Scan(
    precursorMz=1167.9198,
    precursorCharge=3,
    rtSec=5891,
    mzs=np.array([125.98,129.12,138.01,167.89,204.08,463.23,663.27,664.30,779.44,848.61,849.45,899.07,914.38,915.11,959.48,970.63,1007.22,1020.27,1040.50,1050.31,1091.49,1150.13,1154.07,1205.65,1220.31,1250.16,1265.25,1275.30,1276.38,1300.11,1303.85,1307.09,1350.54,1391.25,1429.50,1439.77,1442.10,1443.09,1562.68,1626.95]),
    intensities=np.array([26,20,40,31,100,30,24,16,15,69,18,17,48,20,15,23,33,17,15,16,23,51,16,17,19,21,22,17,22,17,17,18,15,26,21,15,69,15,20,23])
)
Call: TIGTKPVAHIDQFTADMLASAELAEEVSLN[Deamidated]GSGK
Confidence in the match: about even, 50%
Competing matches: none in contention
Observed mass: 3500.738 Da
Annotated peaks:
y2	204.08
y5	463.23
y7	663.27
y11	1091.49
y16	1562.68
b16++	848.61
b18++	970.63
y1-H2O	129.12
b20-H2O++	1040.50
b17++ or b26+++	914.38

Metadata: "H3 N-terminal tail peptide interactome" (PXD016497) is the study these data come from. This sample is of Xenopus laevis origin. Streptavidin beads carrying biotinylated H3.3 tail peptides incubated with interphase or mitotic egg extracts, washed, on-bead trypsin/LysC digestion, C18 StageTip desalting; RSLCnano nanoLC coupled to an Orbitrap Fusion Tribrid; Sequest HF search (Proteome Discoverer). Sample details: material: egg extract; extract: biotinylated H3.3 N-terminal tail peptide pull-down, streptavidin beads. The digesting enzyme was trypsin. Note that fragmentation was by HCD. MS2 resolution: low (0.5 m/z tolerance).